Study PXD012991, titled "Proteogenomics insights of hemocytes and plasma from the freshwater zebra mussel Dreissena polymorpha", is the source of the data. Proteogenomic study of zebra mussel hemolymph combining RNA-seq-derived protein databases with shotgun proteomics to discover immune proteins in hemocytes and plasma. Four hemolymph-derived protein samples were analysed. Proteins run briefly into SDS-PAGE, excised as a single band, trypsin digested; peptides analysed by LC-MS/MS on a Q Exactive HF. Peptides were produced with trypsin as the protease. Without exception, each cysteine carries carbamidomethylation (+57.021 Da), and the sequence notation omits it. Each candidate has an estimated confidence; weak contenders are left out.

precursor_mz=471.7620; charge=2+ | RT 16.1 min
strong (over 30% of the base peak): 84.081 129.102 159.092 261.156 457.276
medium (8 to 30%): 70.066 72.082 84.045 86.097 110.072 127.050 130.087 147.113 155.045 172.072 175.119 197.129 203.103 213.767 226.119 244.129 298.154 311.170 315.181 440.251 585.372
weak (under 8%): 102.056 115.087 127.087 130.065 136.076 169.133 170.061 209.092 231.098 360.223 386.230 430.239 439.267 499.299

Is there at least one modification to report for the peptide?
None to report.

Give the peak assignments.
70.066 → P immonium
72.082 → V immonium
84.081 → K-NH3 immonium
129.102 → y_1-H2O
130.087 → y_1-NH3
147.113 → y_1
155.045 → b_2-NH3
159.092 → W immonium
169.133 → int(PV-CO)
172.072 → b_2
197.129 → int(PV)
244.129 → y_2-NH3
261.156 → y_2
311.170 → int(PVN)
315.181 → int(WK)
360.223 → y_3
386.230 → y_6^2+
439.267 → y_4-H2O
440.251 → y_4-NH3
457.276 → y_4
585.372 → y_5

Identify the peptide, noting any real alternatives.
GNWKPVNK 99%

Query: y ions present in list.
y1, y2, y3, y4, y5 and y6.

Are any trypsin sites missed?
The peptide contains none.

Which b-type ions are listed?
b2.

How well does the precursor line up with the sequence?
We calculate m/z 471.7614, so the error is +1.2 ppm.